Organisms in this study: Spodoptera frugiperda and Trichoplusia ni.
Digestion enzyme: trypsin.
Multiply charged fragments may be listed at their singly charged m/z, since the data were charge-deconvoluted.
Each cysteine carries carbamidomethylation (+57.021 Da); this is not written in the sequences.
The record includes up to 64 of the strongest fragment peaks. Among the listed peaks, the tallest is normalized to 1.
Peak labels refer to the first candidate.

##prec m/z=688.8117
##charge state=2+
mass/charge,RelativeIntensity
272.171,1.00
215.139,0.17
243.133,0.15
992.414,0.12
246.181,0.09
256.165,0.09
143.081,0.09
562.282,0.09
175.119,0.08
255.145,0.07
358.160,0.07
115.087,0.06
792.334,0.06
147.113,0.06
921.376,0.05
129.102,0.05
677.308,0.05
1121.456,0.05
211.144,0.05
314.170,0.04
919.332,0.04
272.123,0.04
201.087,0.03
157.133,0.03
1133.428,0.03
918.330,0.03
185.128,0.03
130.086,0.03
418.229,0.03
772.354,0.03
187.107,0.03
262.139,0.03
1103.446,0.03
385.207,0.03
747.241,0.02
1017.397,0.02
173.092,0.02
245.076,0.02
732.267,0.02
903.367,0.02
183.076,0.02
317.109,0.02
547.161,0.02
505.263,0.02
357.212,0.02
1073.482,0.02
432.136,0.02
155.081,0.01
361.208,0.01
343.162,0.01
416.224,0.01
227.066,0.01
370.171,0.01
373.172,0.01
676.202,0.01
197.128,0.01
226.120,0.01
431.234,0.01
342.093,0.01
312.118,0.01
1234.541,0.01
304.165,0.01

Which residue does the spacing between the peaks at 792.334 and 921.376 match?
For a gap of 129.042, the match is glutamate (E), with residue mass 129.043.

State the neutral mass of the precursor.
From (m/z − 1.00728) × 2 we get 1375.609 Da.

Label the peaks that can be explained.
115.087 is a2, 129.102 is y1-H2O, 130.086 is y1-NH3, 143.081 is b2, 147.113 is y1, 246.181 is y2, 256.165 is b3, 272.123 is internal GDV, 314.170 is internal ALE, 317.109 is internal DGSG, 357.212 is a4, 361.208 is y3, 385.207 is b4, 418.229 is y4, 505.263 is y5, 562.282 is y6, 677.308 is y7, 792.334 is y8, 903.367 is y9-H2O, 921.376 is y9, 992.414 is y10, 1103.446 is y11-H2O, 1121.456 is y11, 1234.541 is y12

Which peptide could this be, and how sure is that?
AALEAEDDGSGDVK (99%)

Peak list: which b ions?
b2, b3 and b4.